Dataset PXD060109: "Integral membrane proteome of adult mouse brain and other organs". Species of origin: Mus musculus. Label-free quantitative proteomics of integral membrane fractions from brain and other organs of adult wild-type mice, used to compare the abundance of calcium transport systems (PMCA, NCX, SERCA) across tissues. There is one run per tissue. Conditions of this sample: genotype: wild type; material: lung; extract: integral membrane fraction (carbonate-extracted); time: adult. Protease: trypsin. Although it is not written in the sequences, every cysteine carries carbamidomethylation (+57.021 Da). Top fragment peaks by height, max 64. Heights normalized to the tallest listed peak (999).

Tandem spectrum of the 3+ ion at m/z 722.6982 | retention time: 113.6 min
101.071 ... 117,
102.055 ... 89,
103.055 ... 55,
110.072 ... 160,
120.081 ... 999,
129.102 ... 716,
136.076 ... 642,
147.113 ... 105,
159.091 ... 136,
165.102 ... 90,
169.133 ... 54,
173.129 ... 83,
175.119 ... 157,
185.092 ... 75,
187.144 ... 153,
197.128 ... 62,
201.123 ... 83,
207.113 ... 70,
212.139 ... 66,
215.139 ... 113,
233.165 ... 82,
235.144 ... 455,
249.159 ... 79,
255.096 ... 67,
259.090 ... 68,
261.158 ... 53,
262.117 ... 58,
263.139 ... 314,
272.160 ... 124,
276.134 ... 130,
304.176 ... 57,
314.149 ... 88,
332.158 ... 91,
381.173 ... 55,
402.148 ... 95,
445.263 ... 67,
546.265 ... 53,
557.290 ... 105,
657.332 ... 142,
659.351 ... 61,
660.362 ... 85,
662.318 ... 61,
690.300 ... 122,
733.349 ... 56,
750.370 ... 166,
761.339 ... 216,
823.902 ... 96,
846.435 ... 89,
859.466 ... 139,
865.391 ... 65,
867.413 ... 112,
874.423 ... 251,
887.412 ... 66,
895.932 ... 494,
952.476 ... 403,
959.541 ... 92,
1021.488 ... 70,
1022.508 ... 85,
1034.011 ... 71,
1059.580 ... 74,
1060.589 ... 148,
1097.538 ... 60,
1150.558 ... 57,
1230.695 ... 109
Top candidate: VYIGSFWAQPLQN[Deamidated]TDNRR (tentative) or VYIGSFWAQ[Deamidated]PLQNTDNRR (speculative) or VYIGSFWAQPLQ[Deamidated]NTDNRR (speculative)
Species: Mus musculus
Assigned peaks, assuming the first: y1 (175.119); y3 (445.263); y11^2 (657.332); y12^2 (750.370); y13^2 (823.902); y14^2 (867.413); y15^2 (895.932); y16^2 (952.476); y17^2 (1034.011); b2 (263.139); y9-17 (1097.538); a2 (235.144); Q immonium (101.071); F immonium (120.081); Y immonium (136.076); W immonium (159.091)